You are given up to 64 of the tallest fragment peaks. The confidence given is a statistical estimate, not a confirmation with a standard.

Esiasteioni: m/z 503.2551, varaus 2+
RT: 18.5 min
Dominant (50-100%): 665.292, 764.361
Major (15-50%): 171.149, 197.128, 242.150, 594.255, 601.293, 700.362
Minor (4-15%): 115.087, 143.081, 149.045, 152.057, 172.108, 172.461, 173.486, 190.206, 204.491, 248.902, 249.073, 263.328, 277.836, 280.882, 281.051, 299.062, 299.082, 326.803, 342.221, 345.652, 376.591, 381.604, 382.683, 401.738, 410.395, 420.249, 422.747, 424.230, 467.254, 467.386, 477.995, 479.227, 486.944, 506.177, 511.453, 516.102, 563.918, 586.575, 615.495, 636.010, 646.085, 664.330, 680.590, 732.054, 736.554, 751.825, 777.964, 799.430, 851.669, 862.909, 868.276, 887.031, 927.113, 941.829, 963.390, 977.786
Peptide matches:
1) AAVVADNM(ox)AK (prob. 0.99)
Mods: oxidation on M8; Monoisotopic mass: 1004.4961 Da; Error: -0.4 ppm; Explained intensity: 45%; Bond coverage: 5 of 9; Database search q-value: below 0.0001; From protein: Elongation factor 3 (CHLRE_04g222700v5, A8ISZ1); Position in protein: 278-287; Measured neutral mass: 1004.496 Da
Annotation: 115.087 a2, 143.081 b2, 242.150 b3, 382.683 y7++, 479.227 y4, 594.255 y5, 601.293 y6-CH4SO, 665.292 y6, 700.362 y7-CH4SO, 764.361 y7, 799.430 y8-CH4SO

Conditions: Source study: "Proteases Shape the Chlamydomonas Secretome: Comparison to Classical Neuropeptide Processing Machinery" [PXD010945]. Sample organism: Chlamydomonas reinhardtii. Conditions of this sample: material: soluble secretome of mating gametes; extract: SDS-PAGE gel slice, tryptic digest. The enzyme used for digestion was trypsin. Measured on Orbitrap Fusion.